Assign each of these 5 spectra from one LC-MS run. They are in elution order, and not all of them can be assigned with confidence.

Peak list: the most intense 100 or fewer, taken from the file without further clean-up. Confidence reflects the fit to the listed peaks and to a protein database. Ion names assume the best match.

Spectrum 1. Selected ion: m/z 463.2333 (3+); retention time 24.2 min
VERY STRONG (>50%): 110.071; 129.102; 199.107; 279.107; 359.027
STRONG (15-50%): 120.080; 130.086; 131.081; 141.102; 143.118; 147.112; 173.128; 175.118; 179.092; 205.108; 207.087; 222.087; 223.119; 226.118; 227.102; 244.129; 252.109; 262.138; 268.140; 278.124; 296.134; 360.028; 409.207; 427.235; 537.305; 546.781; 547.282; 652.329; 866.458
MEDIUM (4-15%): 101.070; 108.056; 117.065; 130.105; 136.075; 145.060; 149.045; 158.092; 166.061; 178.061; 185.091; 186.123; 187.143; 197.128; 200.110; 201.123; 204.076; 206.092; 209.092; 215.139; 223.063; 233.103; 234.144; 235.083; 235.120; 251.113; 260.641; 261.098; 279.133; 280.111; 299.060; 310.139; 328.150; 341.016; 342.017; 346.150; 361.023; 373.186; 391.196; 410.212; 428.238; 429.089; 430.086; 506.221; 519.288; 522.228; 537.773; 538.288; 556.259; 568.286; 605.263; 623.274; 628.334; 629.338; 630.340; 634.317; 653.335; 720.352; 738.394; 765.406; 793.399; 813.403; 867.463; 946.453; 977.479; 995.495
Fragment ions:
147.112 → y1
262.138 → y2
409.207 → y3
205.108 → y3++
537.305 → y4
652.329 → y5
765.406 → y6
866.458 → y7
995.495 → y8
546.781 → y9++
296.134 → b2
522.228 → b4
623.274 → b5
129.102 → y1-H2O
130.086 → y1-NH3
244.129 → y2-H2O
391.196 → y3-H2O
519.288 → y4-H2O
260.641 → y4-NH3++
634.317 → y5-H2O
537.773 → y9-H2O++
278.124 → b2-H2O
605.263 → b5-H2O
131.081 → a1
268.140 → a2
310.139 → PET-H2O internal
328.150 → PET internal
506.221 → DKFD internal
556.259 → PETLD internal
110.071 → H immonium
120.080 → F immonium
130.105 → y1-H2O iso1
410.212 → y3 iso1
547.282 → y9++ iso1
653.335 → y5 iso1
867.463 → y7 iso1
Suggested sequence: [+57.0215]-THPETLDKFDK
How sure: medium
Alternative assignments: TH[+57.0215]PETLDKFDK (very low)
Too few site-determining ions to place the modification firmly.

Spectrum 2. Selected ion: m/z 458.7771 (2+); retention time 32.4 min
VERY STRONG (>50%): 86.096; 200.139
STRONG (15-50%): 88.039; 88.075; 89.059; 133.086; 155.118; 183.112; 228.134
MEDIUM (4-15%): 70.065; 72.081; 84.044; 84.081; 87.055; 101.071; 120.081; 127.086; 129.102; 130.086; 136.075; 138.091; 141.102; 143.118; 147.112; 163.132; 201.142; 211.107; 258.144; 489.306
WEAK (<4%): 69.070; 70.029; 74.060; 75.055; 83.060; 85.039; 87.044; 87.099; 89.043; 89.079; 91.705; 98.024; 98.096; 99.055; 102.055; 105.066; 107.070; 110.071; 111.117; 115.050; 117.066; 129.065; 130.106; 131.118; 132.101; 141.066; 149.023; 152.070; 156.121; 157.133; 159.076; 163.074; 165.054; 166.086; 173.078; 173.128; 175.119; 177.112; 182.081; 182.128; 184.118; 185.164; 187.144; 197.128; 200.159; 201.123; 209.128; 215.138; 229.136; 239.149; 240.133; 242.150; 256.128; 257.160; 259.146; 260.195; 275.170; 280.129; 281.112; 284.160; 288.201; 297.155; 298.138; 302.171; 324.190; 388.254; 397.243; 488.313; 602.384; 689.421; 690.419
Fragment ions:
147.112 → y1
275.170 → y2
388.254 → y3
489.306 → y4
602.384 → y5
689.421 → y6
228.134 → b2
129.102 → y1-H2O
130.086 → y1-NH3
257.160 → y2-H2O
258.144 → y2-NH3
211.107 → b2-NH3
297.155 → b3-H2O
298.138 → b3-NH3
87.055 → a1
200.139 → a2
173.128 → LS-CO internal
183.112 → LS-H2O internal
187.144 → LT-CO internal
197.128 → LT-H2O internal
201.123 → LS internal
215.138 → LT internal
242.150 → LQ internal
284.160 → SLT-H2O internal
302.171 → SLT internal
74.060 → T immonium
84.044 → Q-NH3 immonium
84.081 → K-NH3 immonium
86.096 → L/I immonium
101.071 → Q immonium
87.099 → L/I immonium iso1
130.106 → y1-H2O iso1
184.118 → LS-H2O internal iso1
201.142 → a2 iso1
229.136 → b2 iso1
259.146 → y2-NH3 iso1
690.419 → y6 iso1
Suggested sequence: NLSLTLQK
How sure: fairly high

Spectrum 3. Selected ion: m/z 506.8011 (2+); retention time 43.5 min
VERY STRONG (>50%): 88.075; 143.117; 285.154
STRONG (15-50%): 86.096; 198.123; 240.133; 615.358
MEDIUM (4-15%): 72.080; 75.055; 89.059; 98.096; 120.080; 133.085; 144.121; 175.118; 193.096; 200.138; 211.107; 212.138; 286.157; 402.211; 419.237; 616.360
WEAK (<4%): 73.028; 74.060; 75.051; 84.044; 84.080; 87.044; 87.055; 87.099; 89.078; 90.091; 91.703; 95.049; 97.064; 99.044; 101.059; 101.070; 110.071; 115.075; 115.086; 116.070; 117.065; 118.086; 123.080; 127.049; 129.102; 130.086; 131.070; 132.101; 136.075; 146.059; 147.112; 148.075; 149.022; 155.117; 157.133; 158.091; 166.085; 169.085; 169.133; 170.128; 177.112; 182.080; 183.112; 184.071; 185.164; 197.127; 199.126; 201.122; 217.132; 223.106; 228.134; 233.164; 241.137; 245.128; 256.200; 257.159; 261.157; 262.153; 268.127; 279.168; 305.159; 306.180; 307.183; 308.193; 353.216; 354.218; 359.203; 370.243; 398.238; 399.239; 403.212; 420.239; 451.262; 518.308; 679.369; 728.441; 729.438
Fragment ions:
175.118 → y1
419.237 → y3
518.308 → y4
615.358 → y5
728.441 → y6
285.154 → b2
398.238 → b3
158.091 → y1-NH3
305.159 → y2-NH3
402.211 → y3-NH3
268.127 → b2-NH3
143.117 → a1
257.159 → a2
370.243 → a3
169.133 → PV-CO internal
197.127 → PV internal
200.138 → NI-CO internal
217.132 → PF-CO internal
228.134 → NI internal
245.128 → PF internal
72.080 → V immonium
86.096 → L/I immonium
87.055 → N immonium
120.080 → F immonium
87.099 → L/I immonium iso1
144.121 → a1 iso1
286.157 → b2 iso1
399.239 → b3 iso1
403.212 → y3-NH3 iso1
420.239 → y3 iso1
616.360 → y5 iso1
729.438 → y6 iso1
Suggested sequence: [+57.0215]-LNIPVPFR
How sure: low

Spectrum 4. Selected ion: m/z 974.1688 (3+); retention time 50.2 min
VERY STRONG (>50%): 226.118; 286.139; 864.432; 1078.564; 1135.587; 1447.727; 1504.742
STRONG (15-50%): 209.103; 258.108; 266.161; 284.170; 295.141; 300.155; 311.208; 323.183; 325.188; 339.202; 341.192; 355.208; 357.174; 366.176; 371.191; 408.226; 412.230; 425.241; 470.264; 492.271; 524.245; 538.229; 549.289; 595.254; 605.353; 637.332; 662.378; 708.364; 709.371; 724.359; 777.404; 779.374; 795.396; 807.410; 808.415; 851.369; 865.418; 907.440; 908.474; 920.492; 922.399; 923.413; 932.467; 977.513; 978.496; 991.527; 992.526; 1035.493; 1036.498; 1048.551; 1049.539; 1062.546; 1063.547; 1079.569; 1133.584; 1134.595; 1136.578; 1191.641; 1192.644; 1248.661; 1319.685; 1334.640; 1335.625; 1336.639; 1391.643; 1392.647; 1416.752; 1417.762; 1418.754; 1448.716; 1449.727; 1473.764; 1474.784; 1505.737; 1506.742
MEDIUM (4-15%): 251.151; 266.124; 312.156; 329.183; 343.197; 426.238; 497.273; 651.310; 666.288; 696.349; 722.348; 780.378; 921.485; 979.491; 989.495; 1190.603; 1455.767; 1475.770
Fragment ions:
341.192 → y2
412.230 → y3
549.289 → y4
662.378 → y5
777.404 → y6
864.432 → y7
977.513 → y8
1048.551 → y9
1135.587 → y10
1248.661 → y11
1319.685 → y12
1473.764 → y14
1062.546 → y20++
1133.584 → y22++
1190.603 → y23++
286.139 → b3
357.174 → b4
470.264 → b5
1334.640 → b14
1447.727 → b15
724.359 → b15++
323.183 → y5-NH3++
1455.767 → y14-H2O
637.332 → b7-H2O
708.364 → b8-H2O
1063.547 → b23-H2O++
329.183 → a4
226.118 → PGA internal
258.108 → ADA internal
266.124 → AGH internal
300.155 → DAL internal
339.202 → LPGA internal
343.197 → ALSA internal
366.176 → HLD internal
371.191 → ADAL internal
497.273 → PGALSA internal
709.371 → b8-H2O iso1
Suggested sequence: VADALANAAGHLDDLPGALSALSDLHAH[+57.0215]K
How sure: very low
Alternative assignments: VADALANAAGHLDDLPGALSALSDLH[+57.0215]AHK (very low); VADALANAAGH[+57.0215]LDDLPGALSALSDLHAHK (very low)
Too few site-determining ions to place the modification firmly.

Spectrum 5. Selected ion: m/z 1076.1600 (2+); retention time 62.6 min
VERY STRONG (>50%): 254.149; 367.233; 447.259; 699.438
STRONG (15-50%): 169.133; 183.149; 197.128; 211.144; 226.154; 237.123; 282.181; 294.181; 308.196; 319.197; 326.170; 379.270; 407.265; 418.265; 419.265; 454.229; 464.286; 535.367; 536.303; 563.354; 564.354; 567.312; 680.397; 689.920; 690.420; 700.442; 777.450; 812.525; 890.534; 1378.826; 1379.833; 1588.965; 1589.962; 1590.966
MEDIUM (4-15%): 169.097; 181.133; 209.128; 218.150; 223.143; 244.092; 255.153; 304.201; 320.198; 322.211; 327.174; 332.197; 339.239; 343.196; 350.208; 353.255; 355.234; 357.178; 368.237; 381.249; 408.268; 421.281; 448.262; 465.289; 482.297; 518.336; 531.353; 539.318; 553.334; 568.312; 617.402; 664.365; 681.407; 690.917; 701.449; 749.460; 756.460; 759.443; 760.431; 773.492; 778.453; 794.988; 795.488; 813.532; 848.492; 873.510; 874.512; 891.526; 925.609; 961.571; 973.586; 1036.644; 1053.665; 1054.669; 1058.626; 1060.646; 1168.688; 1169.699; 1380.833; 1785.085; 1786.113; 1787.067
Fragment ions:
218.150 → y2
319.197 → y3
418.265 → y4
531.353 → y5
699.438 → y7
812.525 → y8
925.609 → y9
1053.665 → y10
1168.688 → y11
1378.826 → y13
689.920 → y13++
1588.965 → y15
794.988 → y15++
1785.085 → y17
254.149 → b2
367.233 → b3
464.286 → b4
563.354 → b5
773.492 → b7
1036.644 → y10-NH3
518.336 → y10-H2O++
226.154 → a2
339.239 → a3
282.181 → IPA internal
294.181 → PVP internal
308.196 → PLP internal
326.170 → PLD internal
355.234 → QII internal
357.178 → LDQ internal
381.249 → PAIV internal
407.265 → PLPV internal
421.281 → PLPL internal
454.229 → PLDQ internal
482.297 → PAIVT internal
536.303 → PLPLD internal
553.334 → PAIVTA internal
567.312 → PLDQI internal
617.402 → PLPVPL internal
664.365 → PLPLDQ internal
680.397 → PLDQII internal
255.153 → b2 iso1
320.198 → y3 iso1
327.174 → PLD internal iso1
368.237 → b3 iso1
408.268 → PLPV internal iso1
465.289 → b4 iso1
564.354 → b5 iso1
568.312 → PLDQI internal iso1
690.420 → y13++ iso1
690.917 → y13++ iso2
700.442 → y7 iso1
701.449 → y7 iso2
795.488 → y15++ iso1
813.532 → y8 iso1
1054.669 → y10 iso1
1169.699 → y11 iso1
1379.833 → y13 iso1
1380.833 → y13 iso2
1589.962 → y15 iso1
1590.966 → y15 iso2
Suggested sequence: [+57.0215]-VPLPVPLPLDQIIPAIVTAK
How sure: medium

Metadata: Recorded for this sample: genotype: wild type. Cleavage enzyme: trypsin. Peptide fragmentation: HCD.